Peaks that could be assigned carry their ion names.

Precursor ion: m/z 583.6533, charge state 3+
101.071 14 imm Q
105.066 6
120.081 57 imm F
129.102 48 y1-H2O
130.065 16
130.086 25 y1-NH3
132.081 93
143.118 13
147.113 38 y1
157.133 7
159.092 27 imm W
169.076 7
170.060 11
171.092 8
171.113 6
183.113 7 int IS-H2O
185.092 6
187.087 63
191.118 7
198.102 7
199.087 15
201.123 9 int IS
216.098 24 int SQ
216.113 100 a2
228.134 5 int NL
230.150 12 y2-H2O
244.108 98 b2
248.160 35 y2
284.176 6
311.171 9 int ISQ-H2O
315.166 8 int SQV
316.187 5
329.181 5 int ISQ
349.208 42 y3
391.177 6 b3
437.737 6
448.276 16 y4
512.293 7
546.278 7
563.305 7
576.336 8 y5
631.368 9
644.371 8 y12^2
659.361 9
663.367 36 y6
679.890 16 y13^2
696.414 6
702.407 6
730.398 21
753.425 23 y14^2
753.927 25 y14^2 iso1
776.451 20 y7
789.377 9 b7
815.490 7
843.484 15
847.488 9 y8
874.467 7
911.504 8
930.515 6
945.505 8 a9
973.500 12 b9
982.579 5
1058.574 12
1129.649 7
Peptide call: GWFAGRNLAISQVTTK, near certain, 99%
Explained intensity: 64%; Bonds covered: 12 of 15; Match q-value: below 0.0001; Precursor neutral mass: 1747.938 Da

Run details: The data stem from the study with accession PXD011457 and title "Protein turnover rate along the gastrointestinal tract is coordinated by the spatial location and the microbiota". The sample under study is from Mus musculus. Digestion was done with trypsin. The peptide ions were fragmented by HCD.